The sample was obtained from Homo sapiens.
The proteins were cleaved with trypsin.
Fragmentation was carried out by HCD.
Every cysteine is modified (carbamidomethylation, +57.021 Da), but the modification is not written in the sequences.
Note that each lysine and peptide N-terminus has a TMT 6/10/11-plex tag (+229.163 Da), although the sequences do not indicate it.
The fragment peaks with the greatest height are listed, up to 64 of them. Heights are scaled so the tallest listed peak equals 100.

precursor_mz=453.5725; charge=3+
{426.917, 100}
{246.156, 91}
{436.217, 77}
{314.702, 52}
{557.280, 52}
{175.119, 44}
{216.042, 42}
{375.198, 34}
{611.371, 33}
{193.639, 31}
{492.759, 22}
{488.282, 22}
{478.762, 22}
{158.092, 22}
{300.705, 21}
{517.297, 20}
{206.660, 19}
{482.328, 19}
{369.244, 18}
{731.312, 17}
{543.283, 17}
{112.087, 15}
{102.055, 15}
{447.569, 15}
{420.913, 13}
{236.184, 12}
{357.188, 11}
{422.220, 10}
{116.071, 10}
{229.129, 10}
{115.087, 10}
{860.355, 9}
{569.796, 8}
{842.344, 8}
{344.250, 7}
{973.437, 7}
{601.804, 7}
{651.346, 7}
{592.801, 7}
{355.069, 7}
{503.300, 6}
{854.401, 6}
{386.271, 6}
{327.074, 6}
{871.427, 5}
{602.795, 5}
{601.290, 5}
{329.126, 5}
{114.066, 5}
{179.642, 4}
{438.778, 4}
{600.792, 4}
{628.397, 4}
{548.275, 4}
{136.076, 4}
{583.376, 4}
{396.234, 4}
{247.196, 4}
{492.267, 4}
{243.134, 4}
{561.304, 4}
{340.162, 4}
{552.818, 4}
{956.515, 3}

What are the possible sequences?
RIEY(+79.97)IEAR (prob. 99%)

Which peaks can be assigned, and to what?
- E immonium, 102.055
- R-NH3 immonium, 112.087
- Y immonium, 136.076
- y1-NH3, 158.092
- y1, 175.119
- b1++, 193.639
- Y(ph) immonium, 216.042
- y2-NH3, 229.129
- internal-IE, 243.134
- y2, 246.156
- b3++, 314.702
- y3-H2O, 357.188
- y3, 375.198
- b1, 386.271
- precursor-H3PO4+++, 420.913
- b4++, 436.217
- precursor-H2O+++, 447.569
- b2-NH3, 482.328
- y4, 488.282
- b5++, 492.759
- b6-H2O++, 548.275
- b6++, 557.280
- b7++, 592.801
- b3-NH3, 611.371
- b3, 628.397
- y5, 731.312
- y6-H2O, 842.344
- b4-NH3, 854.401
- y6, 860.355
- b4, 871.427
- y7, 973.437

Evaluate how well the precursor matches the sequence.
Theory gives m/z 453.5725; the error is then -0.1 ppm.